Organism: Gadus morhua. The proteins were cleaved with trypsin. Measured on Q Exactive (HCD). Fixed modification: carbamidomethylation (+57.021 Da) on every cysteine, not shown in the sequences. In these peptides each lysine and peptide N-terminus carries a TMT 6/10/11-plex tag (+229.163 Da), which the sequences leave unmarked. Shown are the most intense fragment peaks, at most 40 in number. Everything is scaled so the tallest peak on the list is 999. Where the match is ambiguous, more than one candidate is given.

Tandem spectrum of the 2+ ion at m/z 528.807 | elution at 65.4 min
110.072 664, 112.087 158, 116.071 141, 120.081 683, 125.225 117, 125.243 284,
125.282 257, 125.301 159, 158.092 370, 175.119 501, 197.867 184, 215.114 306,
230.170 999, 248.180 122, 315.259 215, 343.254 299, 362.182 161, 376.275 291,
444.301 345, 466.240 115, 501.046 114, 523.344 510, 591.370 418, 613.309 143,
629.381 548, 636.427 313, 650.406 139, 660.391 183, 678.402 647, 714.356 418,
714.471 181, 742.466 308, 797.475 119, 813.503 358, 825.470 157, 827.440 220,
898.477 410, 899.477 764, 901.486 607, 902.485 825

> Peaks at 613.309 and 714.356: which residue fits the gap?
The spacing of 101.047 matches threonine (T), whose residue mass is 101.048.

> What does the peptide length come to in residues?
Length: 7 residues.

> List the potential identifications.
#1 LTFSFGR (very strong)

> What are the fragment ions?
- y1, 175.119
- y4, 466.240
- y5, 613.309
- y6, 714.356
- b1, 343.254
- b2, 444.301
- b3, 591.370
- b4, 678.402
- b5, 825.470
- y1-NH3, 158.092
- y2-NH3, 215.114
- y3-NH3, 362.182
- b4-H2O, 660.391
- a1, 315.259
- a4, 650.406
- a5, 797.475
- imm R-NH3, 112.087
- imm F, 120.081
- intact tag, 230.170
Probable second peptide in the scan: ALTGGIAHLFK/3 at m/z 529.33, with y1 376.275, y2 523.344, b5 629.381, y3 636.427, b6 742.466, b7 813.503